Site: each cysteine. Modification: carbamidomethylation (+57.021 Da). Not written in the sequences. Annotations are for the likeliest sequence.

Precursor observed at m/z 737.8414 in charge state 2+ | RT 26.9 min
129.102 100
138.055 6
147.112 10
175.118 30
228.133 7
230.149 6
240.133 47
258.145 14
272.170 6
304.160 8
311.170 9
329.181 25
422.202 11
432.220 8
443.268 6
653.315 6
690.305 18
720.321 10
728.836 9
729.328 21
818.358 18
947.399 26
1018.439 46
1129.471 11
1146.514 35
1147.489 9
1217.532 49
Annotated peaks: y1+ at 175.118 | y2+ at 304.160 | y3+ at 432.220 | y5+ at 690.305 | y6+ at 818.358 | y7+ at 947.399 | y8+ at 1018.439 | y9+ at 1146.514 | y10+ at 1217.532 | b2+ at 258.145 | b3+ at 329.181 | y9-NH3+ at 1129.471 | b2-H2O+ at 240.133 | b3-H2O+ at 311.170 | a2+ at 230.149 | parent-H2O++ at 728.836 | parent-NH3++ at 729.328
Match: EKAQAEQEEQER
Conf.: 99%
Molecular formula: C58H95N19O26 | Calculated mass: 1473.6696 Da | Precursor mass error: -0.9 ppm | Share of listed intensity explained: 69% | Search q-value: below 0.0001 | Observed mass: 1473.668 Da

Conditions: The study's record names Macaca mulatta and Rattus norvegicus. Conditions of this sample: material: dorsolateral prefrontal cortex; time: 19.5 years of age; age group: aged, low tau phosphorylation; extract: heat-stable fraction, total lysate (unenriched). For digestion, trypsin was used. The instrument in this experiment was Q Exactive.